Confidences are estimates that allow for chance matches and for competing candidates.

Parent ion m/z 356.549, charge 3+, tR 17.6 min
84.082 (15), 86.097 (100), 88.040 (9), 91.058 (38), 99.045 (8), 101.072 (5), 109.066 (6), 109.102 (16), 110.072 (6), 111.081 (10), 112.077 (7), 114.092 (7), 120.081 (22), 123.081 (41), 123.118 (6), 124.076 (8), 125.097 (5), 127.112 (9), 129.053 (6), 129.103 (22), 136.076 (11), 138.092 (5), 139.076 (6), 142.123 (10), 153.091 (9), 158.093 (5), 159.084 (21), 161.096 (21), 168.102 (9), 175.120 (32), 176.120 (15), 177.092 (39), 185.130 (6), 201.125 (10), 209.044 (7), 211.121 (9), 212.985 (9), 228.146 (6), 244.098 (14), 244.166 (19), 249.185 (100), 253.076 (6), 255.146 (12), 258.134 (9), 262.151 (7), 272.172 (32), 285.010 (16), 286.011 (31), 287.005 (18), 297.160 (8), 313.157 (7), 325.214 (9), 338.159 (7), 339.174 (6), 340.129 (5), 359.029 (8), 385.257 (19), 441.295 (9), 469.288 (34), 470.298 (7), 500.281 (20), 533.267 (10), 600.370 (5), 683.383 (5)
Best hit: ARIAGVDLPR
Certainty: confident
Mods: none; Calculated monoisotopic mass: 1066.6247 Da; Explained intensity: 29%; Species: Nitrospira moscoviensis; Order not fixed by the main ion series: A1-R2, I3-G5
Assignments: y1 +R (175.120); y2 +P (272.172); y3 +L (385.257); y4 +D (500.281); b2 +AR (228.146); b5 +IAG (469.288); b7 +VD (683.383); y1-NH3 (158.093); y2-NH3 (255.146); b2-NH3 (211.121); a5 (441.295); L/I immonium (86.097); D immonium (88.040)

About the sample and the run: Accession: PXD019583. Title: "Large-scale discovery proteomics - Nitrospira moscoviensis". The sample comes from Nitrospira moscoviensis. The sample was digested using trypsin. Instrument for these spectra: Q Exactive.